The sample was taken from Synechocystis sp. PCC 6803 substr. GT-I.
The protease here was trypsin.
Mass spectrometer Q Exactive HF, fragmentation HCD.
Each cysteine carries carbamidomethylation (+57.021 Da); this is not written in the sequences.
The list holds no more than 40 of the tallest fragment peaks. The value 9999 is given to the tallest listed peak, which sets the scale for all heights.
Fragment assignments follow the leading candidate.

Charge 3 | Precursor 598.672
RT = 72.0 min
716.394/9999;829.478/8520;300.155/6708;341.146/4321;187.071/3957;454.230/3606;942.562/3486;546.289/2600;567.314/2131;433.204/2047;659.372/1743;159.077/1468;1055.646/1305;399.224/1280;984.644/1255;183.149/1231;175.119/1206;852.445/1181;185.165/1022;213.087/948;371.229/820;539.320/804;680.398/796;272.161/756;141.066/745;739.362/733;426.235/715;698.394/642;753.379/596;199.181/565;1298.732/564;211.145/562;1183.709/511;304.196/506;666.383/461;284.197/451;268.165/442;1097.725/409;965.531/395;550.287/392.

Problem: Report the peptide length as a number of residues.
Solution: 16 amino acid residues.

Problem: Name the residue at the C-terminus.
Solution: Arginine (R).

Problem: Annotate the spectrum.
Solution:
a2: 159.077
y1: 175.119
b2: 187.071
int(PD): 213.087
a3: 272.161
int(ILG): 284.197
b3: 300.155
int(PDQ): 341.146
a4: 371.229
b4: 399.224
y3: 433.204
int(PDQL): 454.230
y4: 546.289
int(PDQLI): 567.314
y5: 659.372
int(PDQLIL): 680.398
y12++: 698.394
y6: 716.394
b7: 739.362
y7: 829.478
b8: 852.445
y8: 942.562
b9: 965.531
y9: 1055.646
y10: 1183.709
y11: 1298.732

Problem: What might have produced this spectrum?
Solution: GELVPDQLILGLIEER (prob. 99%)